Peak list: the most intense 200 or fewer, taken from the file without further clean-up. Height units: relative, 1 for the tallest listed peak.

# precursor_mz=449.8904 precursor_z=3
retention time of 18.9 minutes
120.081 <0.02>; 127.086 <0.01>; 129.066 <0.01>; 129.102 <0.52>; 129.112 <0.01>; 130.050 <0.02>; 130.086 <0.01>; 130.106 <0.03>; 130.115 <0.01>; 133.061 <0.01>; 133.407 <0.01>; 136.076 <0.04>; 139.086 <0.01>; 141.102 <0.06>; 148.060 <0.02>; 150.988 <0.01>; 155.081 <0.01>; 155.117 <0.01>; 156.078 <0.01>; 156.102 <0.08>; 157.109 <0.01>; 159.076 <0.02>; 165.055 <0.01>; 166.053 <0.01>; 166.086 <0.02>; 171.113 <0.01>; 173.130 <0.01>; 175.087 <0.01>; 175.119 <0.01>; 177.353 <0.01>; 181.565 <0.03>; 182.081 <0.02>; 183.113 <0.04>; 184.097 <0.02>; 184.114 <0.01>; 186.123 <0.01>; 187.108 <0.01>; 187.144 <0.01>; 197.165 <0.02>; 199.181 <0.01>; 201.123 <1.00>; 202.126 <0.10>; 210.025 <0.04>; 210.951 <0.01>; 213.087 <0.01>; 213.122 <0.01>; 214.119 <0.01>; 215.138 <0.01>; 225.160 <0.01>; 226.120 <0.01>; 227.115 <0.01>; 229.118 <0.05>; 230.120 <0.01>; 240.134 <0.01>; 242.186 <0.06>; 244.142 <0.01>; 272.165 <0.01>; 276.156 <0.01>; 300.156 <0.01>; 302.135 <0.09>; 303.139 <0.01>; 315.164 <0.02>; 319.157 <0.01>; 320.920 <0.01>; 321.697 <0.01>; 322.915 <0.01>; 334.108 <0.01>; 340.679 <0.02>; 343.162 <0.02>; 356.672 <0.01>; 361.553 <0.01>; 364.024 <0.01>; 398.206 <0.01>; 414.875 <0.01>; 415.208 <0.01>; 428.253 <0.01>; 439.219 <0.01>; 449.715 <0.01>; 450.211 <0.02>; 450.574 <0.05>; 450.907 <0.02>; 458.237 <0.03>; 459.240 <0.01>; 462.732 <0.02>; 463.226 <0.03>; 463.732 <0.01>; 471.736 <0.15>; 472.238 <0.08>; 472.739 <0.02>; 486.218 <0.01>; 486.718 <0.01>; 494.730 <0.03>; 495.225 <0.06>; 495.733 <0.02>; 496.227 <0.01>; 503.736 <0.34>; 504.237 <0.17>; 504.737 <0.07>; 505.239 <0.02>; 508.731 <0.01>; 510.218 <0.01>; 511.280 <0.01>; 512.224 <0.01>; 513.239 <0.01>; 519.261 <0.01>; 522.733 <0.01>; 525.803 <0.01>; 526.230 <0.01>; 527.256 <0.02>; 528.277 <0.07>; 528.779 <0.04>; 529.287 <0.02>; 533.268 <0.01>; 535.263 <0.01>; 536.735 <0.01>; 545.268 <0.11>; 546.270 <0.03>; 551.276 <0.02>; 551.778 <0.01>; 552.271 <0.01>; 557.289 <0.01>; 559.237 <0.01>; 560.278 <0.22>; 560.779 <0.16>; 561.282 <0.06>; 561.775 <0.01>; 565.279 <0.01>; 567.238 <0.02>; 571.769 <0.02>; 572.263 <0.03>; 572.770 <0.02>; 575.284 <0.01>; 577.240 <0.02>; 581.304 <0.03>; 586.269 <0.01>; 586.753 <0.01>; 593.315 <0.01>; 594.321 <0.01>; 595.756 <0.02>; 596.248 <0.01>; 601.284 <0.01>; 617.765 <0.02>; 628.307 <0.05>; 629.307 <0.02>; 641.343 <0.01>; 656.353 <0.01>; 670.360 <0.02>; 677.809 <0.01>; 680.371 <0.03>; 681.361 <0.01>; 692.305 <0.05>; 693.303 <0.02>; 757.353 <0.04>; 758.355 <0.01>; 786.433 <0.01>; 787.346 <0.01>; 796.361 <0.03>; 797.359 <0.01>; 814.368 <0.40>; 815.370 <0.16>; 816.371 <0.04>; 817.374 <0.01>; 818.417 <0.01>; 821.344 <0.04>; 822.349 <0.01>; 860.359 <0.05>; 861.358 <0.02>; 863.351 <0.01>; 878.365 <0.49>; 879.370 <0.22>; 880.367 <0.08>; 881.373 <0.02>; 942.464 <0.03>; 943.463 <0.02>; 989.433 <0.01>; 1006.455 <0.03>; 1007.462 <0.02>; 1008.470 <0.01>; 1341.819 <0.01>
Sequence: DIIKGEM[+15.9949]SRPGE [0.99]
Elemental formula: C55H94N16O21S
Monoisotopic mass: 1346.6500 Da
Source protein: Prosaposin (PSAP, P07602)
Location: 119-130
Species: Homo sapiens
Precursor neutral mass: 1346.649 Da
Peptide ends: one end was not made by the enzyme
Matched peaks: 127.086 -> int(PG-CO), 130.050 -> y1-H2O, 148.060 -> y1, 155.081 -> int(PG), 186.123 -> int(KG), 201.123 -> a2, 202.126 -> a2 13C, 229.118 -> b2, 230.120 -> b2 13C, 242.186 -> int(IK), 244.142 -> int(SR), 302.135 -> y3, 303.139 -> y3 13C, 315.164 -> int(KGE), 334.108 -> int(GEM[+15.9949]), 428.253 -> int(IKGE), 458.237 -> y4, 459.240 -> y4 13C, 471.736 -> y9-CH4SO^2+, 472.238 -> y9-CH4SO^2+ 13C, 472.739 -> y9-CH4SO^2+ 13C2, 494.730 -> y9-H2O^2+, 495.225 -> y9-NH3^2+, 503.736 -> y9^2+, 504.237 -> y9^2+ 13C, 504.737 -> y9^2+ 13C2, 505.239 -> y9^2+ 13C3, 527.256 -> y5-H2O, 528.277 -> y10-CH4SO^2+, 528.779 -> y10-CH4SO^2+ 13C, 545.268 -> y5, 546.270 -> y5 13C, 551.276 -> y10-H2O^2+, 551.778 -> y10-H2O^2+ 13C, 560.278 -> y10^2+, 560.779 -> y10^2+ 13C, 561.282 -> y10^2+ 13C2, 628.307 -> y6-CH4SO, 629.307 -> y6-CH4SO 13C, 692.305 -> y6, 693.303 -> y6 13C, 757.353 -> y7-CH4SO, 758.355 -> y7-CH4SO 13C, 814.368 -> y8-CH4SO, 815.370 -> y8-CH4SO 13C, 816.371 -> y8-CH4SO 13C2, 817.374 -> y8-CH4SO 13C3, 821.344 -> y7, 822.349 -> y7 13C, 860.359 -> y8-H2O, 861.358 -> y8-H2O 13C, 878.365 -> y8, 879.370 -> y8 13C, 880.367 -> y8 13C2, 881.373 -> y8 13C3, 942.464 -> y9-CH4SO, 943.463 -> y9-CH4SO 13C, 989.433 -> y9-NH3, 1006.455 -> y9, 1007.462 -> y9 13C, 1008.470 -> y9 13C2

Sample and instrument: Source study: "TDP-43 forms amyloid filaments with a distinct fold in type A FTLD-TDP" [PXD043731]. The sample analysed here came from Homo sapiens. Cleaved with chymotrypsin. Fragment spectra were generated by HCD and measured on Orbitrap Eclipse.